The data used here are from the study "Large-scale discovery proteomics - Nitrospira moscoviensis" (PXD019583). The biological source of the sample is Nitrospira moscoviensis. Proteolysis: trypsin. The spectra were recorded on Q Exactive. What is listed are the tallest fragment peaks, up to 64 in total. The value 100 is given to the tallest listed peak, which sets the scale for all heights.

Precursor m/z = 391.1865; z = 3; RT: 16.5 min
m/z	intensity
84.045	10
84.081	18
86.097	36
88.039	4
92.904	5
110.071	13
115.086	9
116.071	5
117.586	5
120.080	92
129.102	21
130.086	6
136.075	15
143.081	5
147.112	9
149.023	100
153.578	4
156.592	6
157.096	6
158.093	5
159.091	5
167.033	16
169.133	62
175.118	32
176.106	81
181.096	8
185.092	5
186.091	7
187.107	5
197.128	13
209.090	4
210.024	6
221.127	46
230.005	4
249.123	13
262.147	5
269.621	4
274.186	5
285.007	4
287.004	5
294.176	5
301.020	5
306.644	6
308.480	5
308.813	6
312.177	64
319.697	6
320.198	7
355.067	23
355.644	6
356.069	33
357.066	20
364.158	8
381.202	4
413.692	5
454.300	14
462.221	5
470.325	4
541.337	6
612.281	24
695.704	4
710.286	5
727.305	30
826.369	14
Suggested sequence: FTPVN[Deamidated]GQDHR
Certainty: 99%
Molecular formula: C50H74N16O17
Monoisotopic mass: 1170.5418 Da
Explained intensity: 40%
Bonds covered: 6 of 9
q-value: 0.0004
Protein match: Putative 2,5-diketo-D-gluconic acid reductase (NITMOv2_2022, A0A0K2GC65)
Organism: Nitrospira moscoviensis
Observed mass: 1170.538 Da
Order not shown by the fragments: F1-T2, G6-D8
Identified fragments:
84.045	10	imm. Q-NH3
84.081	18	unassigned
86.097	36	unassigned
88.039	4	imm. D
92.904	5	unassigned
110.071	13	imm. H
115.086	9	unassigned
116.071	5	unassigned
117.586	5	unassigned
120.080	92	imm. F
129.102	21	unassigned
130.086	6	unassigned
136.075	15	unassigned
143.081	5	unassigned
147.112	9	unassigned
149.023	100	unassigned
153.578	4	unassigned
156.592	6	y2++
157.096	6	unassigned
158.093	5	y1-NH3
159.091	5	unassigned
167.033	16	unassigned
169.133	62	unassigned
175.118	32	y1
176.106	81	unassigned
181.096	8	unassigned
185.092	5	unassigned
186.091	7	unassigned
187.107	5	unassigned
197.128	13	unassigned
209.090	4	unassigned
210.024	6	unassigned
221.127	46	a2
230.005	4	unassigned
249.123	13	b2
262.147	5	unassigned
269.621	4	y4-NH3++
274.186	5	unassigned
285.007	4	unassigned
287.004	5	unassigned
294.176	5	unassigned
301.020	5	unassigned
306.644	6	y5++
308.480	5	y8+++
308.813	6	y8+++ 13C
312.177	64	y2
319.697	6	unassigned
320.198	7	unassigned
355.067	23	unassigned
355.644	6	y6-NH3++
356.069	33	unassigned
357.066	20	unassigned
364.158	8	y6++
381.202	4	unassigned
413.692	5	y7++
454.300	14	unassigned
462.221	5	y8++
470.325	4	unassigned
541.337	6	unassigned
612.281	24	y5
695.704	4	unassigned
710.286	5	y6-NH3
727.305	30	y6
826.369	14	y7